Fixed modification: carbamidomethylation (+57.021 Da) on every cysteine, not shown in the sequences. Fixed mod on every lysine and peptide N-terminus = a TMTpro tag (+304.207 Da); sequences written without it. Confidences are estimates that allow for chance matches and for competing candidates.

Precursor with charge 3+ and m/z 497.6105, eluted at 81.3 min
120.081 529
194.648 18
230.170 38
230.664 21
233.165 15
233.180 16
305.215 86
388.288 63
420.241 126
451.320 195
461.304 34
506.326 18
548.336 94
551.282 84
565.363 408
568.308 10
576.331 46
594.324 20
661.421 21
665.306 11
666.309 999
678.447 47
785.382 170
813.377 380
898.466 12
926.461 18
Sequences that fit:
- DMDFLNK, secure, 99%
PTMs: only the fixed ones | Share of listed intensity explained: 91% | Cleavages seen: 6 of 6 | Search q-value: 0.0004 | Protein's organism: Rattus norvegicus | Stretches of unproven order: none
Identified fragments: {"y(1)": 451.320, "y(2)": 565.363, "y(3)": 678.447, "b(1)": 420.241, "b(2)": 551.282, "b(3)": 666.309, "b(4)": 813.377, "b(5)": 926.461, "y(2)-NH3": 548.336, "y(3)-NH3": 661.421, "a(4)": 785.382, "a(5)": 898.466, "Imm-F": 120.081, "whole tag": 305.215}

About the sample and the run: The biological material was derived from Rattus norvegicus. Experimental condition: material: hippocampus; time: young adult (8 weeks old at start); tmt mix: ethanol gavage and water gavage rats; fraction: 4. Peptides were produced with trypsin as the protease. Instrument | Q Exactive HF.